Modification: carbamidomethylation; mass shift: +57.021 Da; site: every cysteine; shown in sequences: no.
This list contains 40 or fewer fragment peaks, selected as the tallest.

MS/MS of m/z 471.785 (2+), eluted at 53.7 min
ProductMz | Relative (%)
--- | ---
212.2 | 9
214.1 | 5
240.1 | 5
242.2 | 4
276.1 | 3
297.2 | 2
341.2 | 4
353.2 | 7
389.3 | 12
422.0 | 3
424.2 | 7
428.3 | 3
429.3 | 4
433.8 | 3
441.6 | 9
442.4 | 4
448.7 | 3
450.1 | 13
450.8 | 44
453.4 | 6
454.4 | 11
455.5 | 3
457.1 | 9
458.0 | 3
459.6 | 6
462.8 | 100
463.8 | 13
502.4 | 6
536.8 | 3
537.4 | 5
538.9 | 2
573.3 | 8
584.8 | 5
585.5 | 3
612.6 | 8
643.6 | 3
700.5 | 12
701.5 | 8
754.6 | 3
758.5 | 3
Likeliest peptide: QLQALLEK, high
PTMs: none | Matched intensity: 41% | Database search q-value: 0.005 | Source protein: Uncharacterized protein YtxK (ytxK, P37876) | Residues: 57-64 | Neutral mass: 941.555 Da
Peak identities: a2 at 214.1, b2 at 242.2, y2 at 276.1, b3-17 at 353.2, y3 at 389.3, precursor-18(2+) at 462.8, y4 at 502.4, b5-17 at 537.4, y5 at 573.3

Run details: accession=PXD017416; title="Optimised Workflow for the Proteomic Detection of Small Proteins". This sample is of Bacillus subtilis subsp. subtilis str. 168 origin. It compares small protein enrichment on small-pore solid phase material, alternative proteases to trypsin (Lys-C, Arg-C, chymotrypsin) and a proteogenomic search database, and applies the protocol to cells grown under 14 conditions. Recorded for this sample: strain: 168 trp+; material: cells; extract: Lys-C digest; method: LTQ Orbitrap Elite, CID. The digest was prepared with trypsin. Precursors were fragmented using CID. Fragments were measured at unit resolution, so match them within 0.5 m/z.